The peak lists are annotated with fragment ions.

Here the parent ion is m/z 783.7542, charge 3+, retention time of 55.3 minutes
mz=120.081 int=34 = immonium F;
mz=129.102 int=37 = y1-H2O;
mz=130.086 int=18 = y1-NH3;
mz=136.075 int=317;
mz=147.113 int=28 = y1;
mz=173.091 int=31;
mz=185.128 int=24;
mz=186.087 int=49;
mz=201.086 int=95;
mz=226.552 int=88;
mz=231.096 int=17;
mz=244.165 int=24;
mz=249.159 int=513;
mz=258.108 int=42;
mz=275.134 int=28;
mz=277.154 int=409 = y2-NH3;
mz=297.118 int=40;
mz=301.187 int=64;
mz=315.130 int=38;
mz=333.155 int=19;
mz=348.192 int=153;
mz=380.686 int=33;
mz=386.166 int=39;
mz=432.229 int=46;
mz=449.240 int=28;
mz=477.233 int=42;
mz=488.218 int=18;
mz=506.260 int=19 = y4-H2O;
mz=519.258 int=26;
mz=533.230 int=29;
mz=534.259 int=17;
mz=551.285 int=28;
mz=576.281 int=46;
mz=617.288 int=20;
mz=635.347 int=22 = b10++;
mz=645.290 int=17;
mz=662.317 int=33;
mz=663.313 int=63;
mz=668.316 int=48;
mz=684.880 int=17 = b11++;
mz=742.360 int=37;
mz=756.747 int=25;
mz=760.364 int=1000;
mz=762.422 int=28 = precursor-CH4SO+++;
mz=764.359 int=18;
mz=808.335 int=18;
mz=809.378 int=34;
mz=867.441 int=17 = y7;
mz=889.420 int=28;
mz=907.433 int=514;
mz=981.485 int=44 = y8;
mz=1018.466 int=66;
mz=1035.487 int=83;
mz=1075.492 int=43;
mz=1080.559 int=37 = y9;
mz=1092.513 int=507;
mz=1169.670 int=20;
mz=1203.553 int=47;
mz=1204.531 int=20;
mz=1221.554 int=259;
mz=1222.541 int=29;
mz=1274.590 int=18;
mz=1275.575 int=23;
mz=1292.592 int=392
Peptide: M[+15.9949]LKRPEKEQLVNELTETFK, probability 60%

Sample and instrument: Sampled organism(s): Fervidobacterium pennivorans DSM 9078. Experimental condition: strain: DSM 9078; genome: CP003260. For digestion, trypsin was used. These spectra were measured on Orbitrap Exploris 480.